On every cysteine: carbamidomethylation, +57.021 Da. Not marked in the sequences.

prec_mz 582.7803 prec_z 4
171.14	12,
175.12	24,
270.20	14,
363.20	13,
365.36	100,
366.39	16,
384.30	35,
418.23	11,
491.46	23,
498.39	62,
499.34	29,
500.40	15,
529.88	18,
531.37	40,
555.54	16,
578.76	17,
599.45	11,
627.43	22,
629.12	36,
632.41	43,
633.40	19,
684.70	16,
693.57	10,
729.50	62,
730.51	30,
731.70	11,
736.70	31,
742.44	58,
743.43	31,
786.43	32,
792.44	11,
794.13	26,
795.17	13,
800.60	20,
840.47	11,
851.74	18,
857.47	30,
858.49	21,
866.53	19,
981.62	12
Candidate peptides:
1) RINNEDN(deam)SQFKDHPTLNER	75%
2) RINNEDNSQ(deam)FKDHPTLNER	15%
These differ only in where the modification sits.
Protein: Serine/threonine-protein kinase tousled-like 1 (TLK1, Q9UKI8)
Position in protein: 437-455
Species: Homo sapiens
Assignments for the leading candidate: 175.12: y1 | 270.20: b2 | 365.36: y6²⁺ | 384.30: b3 | 418.23: y3 | 491.46: y8²⁺ or y12³⁺ | 498.39: b4 | 529.88: y13³⁺ | 531.37: y4 | 555.54: y9²⁺ | 599.45: a5 | 627.43: b5 | 629.12: y10²⁺ | 632.41: y5 | 633.40: y5 13C | 729.50: y6 | 730.51: y6 13C | 736.70: y12²⁺ | 742.44: b6 | 743.43: b6 13C | 794.13: y13²⁺ | 800.60: b13²⁺ | 851.74: y14²⁺ | 857.47: b7 | 858.49: b7 13C | 866.53: y7 | 981.62: y8

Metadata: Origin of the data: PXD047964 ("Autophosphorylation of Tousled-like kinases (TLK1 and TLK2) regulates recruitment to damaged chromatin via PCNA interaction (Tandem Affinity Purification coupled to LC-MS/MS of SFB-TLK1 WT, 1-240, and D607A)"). Derived from Homo sapiens. Experimental condition: strain: HEK293T; material: cells; treatment: tandem affinity purification with SFB-TLK1 bait; extract: streptavidin and S-protein affinity purified complexes. The peptides come from proteins digested with trypsin. MS used: Orbitrap Fusion Lumos. Fragment masses are of low resolution, good to about 0.5 m/z.